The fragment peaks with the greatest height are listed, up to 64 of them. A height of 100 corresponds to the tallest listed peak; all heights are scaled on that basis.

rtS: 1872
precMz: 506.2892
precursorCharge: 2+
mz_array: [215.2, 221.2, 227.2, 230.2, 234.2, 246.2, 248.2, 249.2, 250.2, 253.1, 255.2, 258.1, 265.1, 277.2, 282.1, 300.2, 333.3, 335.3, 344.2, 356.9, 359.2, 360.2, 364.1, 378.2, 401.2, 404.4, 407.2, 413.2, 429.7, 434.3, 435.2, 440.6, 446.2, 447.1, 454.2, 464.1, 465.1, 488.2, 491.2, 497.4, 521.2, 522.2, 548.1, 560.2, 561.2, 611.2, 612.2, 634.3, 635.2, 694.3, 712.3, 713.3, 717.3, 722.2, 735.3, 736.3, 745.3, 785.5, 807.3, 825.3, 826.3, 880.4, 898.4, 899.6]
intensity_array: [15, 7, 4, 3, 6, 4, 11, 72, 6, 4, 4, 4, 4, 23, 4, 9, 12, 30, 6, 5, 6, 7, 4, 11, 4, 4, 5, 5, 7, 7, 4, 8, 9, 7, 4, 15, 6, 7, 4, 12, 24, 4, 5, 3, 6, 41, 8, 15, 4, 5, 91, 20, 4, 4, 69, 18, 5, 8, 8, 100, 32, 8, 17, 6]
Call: LYTISTSVK 99%
Elemental formula: C46H78N10O15 | Mass error: -1.0 ppm | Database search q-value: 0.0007 | Source protein: UPF0699 transmembrane protein YdbT (ydbT, P96616) | Organism: Bacillus subtilis
Assigned peaks: {"y2": 246.2, "y3": 333.3, "y4": 434.3, "y5": 521.2, "y6": 634.3, "y7": 735.3, "y8": 898.4, "b2": 277.2, "b3": 378.2, "b4": 491.2, "y7-H2O": 717.3, "y8-H2O": 880.4, "b3-H2O": 360.2, "b5-H2O": 560.2, "a2": 249.2, "precursor-H2O(2+)": 497.4, "y5+i": 522.2, "y6+i": 635.2, "y7+i": 736.3, "y8+i": 899.6}

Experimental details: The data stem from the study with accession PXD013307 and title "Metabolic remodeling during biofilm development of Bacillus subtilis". Organism: Bacillus subtilis subsp. subtilis NCIB 3610 = ATCC 6051 = DSM 10. The sample: strain: NCIB 3610; material: pellicle biofilm cells; time: 28 h. Cleavage enzyme: trypsin. The peptide ions were fragmented by HCD. MS2 resolution: low (0.5 m/z tolerance).